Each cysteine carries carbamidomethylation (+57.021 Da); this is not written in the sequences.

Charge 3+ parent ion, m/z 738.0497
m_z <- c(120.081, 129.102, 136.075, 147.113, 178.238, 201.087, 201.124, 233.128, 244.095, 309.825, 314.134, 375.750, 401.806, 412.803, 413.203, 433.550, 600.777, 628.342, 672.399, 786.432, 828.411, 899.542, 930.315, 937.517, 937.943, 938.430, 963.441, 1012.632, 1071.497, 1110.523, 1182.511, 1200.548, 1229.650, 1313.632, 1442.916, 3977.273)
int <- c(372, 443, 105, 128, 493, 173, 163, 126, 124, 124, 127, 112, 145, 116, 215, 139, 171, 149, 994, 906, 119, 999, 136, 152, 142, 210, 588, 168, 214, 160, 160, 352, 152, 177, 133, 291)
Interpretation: VKIDN[+0.9840]GEAENEILNPSEVLK
Reliability: likely, 80%
Observed mass: 2211.127 Da
Fragment assignments: 147.113 = y1, 672.399 = y6, 786.432 = y7, 899.542 = y8, 628.342 = b6, 828.411 = b8, 1071.497 = b10, 1200.548 = b11, 600.777 = b11^2, 1313.632 = b12, 129.102 = y1-18, 1182.511 = b11-18, 413.203 = int PSEV

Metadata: The study covers Spodoptera frugiperda and Trichoplusia ni. Conditions of this sample: strain: High Five; material: cells; extract: tryptic peptides, high pH reversed-phase prefractionated; method: MaxQuant Andromeda peak list, HCD FTMS. Protease for the digest: trypsin. Where isotope peaks gave a fragment's charge, it was converted to its singly charged m/z.